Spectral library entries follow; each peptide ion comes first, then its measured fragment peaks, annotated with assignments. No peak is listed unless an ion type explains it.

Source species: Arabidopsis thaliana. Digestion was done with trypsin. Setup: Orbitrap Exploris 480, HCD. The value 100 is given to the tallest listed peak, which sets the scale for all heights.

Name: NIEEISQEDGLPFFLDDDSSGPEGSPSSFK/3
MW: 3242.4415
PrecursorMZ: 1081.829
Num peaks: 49
120.081 34 F immonium
129.103 16 y1-18
130.087 5 y1-17
147.113 12 y1
200.140 37 a2
217.134 31 PF-28 internal
228.135 28 b2
243.135 6 IE internal
245.129 40 PF internal
259.093 8 EE internal
284.126 7 GPE internal
294.182 14 y2
357.178 14 b3
372.178 15 IEE internal
376.187 5 FLD internal
381.215 15 y3
392.199 46 PFF internal
459.173 7 LDDD internal
460.168 6 SQED internal
486.221 55 b4
496.740 6 y10^2+
505.281 11 LPFF internal
565.299 100 y5
571.309 6 a5
599.306 18 b5
620.310 18 PFFLD internal
634.317 4 y6-18
652.332 16 y6
709.353 46 y7
735.337 15 PFFLDD internal
796.388 6 b7-18
838.402 7 y8
935.448 42 y9
943.443 10 b8
992.471 61 y10
1008.449 29 y19^2+
1079.502 37 y11
1097.486 6 b10-18
1115.487 23 b10
1166.535 33 y12
1210.565 9 b11-18
1211.545 6 b11-17
1228.577 22 b11
1281.562 19 y13
1396.590 19 y14
1511.616 47 y15
1624.702 20 y16
1771.778 14 y17
2015.888 13 y19
Conf.: high, 90%

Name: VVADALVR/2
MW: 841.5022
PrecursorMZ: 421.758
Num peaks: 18
158.093 2 y1-17
171.150 73 a2
175.119 12 y1
199.145 23 b2
257.161 4 y2-17
258.110 5 ADA internal
270.182 1 b3
274.188 3 y2
286.140 2 VAD internal
300.156 2 DAL internal
357.178 2 VADA internal
370.247 2 y3-17
371.194 5 ADAL internal
387.273 5 y3
458.310 40 y4
573.336 18 y5
644.374 100 y6
743.442 19 y7
Conf.: very high, 99%

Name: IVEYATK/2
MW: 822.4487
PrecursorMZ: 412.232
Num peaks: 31
129.103 35 y1-18
130.087 13 y1-17
136.076 23 Y immonium
145.097 3 AT-28 internal
147.113 32 y1
173.093 6 AT internal
185.165 100 a2
201.124 6 VE-28 internal
207.113 8 YA-28 internal
213.160 20 b2
229.119 13 VE internal
230.150 11 y2-18
235.108 5 YA internal
248.161 48 y2
265.119 14 EY-28 internal
293.114 9 EY internal
301.187 3 y3-18
318.146 5 YAT-18 internal
319.199 32 y3
336.156 4 YAT internal
342.206 3 b3
346.140 9 EYA-18 internal
364.152 13 EYA internal
392.182 9 VEY internal
464.253 3 y4-18
465.200 6 EYAT internal
482.262 30 y4
593.293 28 y5-18
611.304 75 y5
692.362 6 y6-18
710.373 72 y6
Conf.: very high, 99%

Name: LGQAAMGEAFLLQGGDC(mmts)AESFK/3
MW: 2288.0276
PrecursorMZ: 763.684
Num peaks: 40
120.081 75 F immonium
129.103 14 y1-18
130.087 5 y1-17
147.113 15 y1
158.093 4 GQ-28 internal
171.114 4 b2
186.088 10 GQ internal
187.072 6 GE internal
242.151 15 LQ internal
257.126 6 GQA internal
258.110 10 GEA internal
261.161 6 FL internal
294.182 9 y2
299.173 14 b3
358.138 4 QGGD internal
370.210 13 b4
381.214 25 y3
441.248 9 b5
492.250 7 y4-18
510.258 12 y4
535.210 13 y10-18^2+
535.710 13 y10-18^2+ M+1
572.289 8 b6
581.294 9 y5
730.287 16 y6
758.353 11 b8
811.381 9 b9-18
812.368 5 b9-17
829.389 30 b9
902.340 23 y8
958.450 5 b10-18
959.359 100 y9
976.462 30 b10
1069.411 13 y10-18
1070.399 45 y10-17
1087.421 25 y10
1089.544 11 b11
1200.507 23 y11
1313.588 4 y12
1314.585 4 y12 M+1
Conf.: very high, 99%